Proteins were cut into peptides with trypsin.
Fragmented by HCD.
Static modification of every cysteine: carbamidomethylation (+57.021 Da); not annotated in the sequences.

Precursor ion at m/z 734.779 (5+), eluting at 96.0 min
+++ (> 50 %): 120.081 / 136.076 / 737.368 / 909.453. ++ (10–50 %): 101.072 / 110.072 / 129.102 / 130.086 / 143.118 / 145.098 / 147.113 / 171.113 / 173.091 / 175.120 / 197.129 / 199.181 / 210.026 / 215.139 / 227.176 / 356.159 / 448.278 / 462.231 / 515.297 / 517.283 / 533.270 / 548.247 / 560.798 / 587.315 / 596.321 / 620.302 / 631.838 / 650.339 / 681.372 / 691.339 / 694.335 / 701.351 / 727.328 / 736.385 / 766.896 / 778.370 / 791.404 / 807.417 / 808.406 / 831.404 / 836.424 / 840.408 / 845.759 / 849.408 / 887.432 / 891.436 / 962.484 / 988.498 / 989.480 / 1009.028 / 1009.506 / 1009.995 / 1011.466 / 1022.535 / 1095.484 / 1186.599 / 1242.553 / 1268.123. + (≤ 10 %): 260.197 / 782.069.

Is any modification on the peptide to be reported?
No, there is none to report.

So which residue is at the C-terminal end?
It is lysine (K).

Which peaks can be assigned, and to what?
147.113 y1 +K, 260.197 y2 +L, 448.278 y4 +ST, 650.339 y6 +SD, 737.368 y7 +S, 808.406 y8 +A, 909.453 y9 +T, 1022.535 y10 +I, 227.176 b2 +LL, 517.283 b8++, 560.798 b9++ +S, 596.321 b10++ +A, 631.838 b11++ +A, 681.372 b12++ +V, 766.896 b14++ +NG, 1009.028 b18++, 1186.599 b22++, 791.404 b22+++, 1268.123 b23++ +Y, 845.759 b23+++, 129.102 y1-H2O, 130.086 y1-NH3, 891.436 y9-H2O, 887.432 y17-NH3++, 587.315 b10-H2O++, 199.181 a2, 143.118 AV-CO internal, 145.098 TA-CO internal, 171.113 AV internal, 173.091 TA internal, 197.129 IT-H2O internal, 215.139 IT internal, 356.159 PSGN internal, 101.072 imm. Q, 110.072 imm. H, 120.081 imm. F, 136.076 imm. Y

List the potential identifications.
1) LLQHYQLHSAAVNGLSFHPSGNYLITASSDSTLK: 99%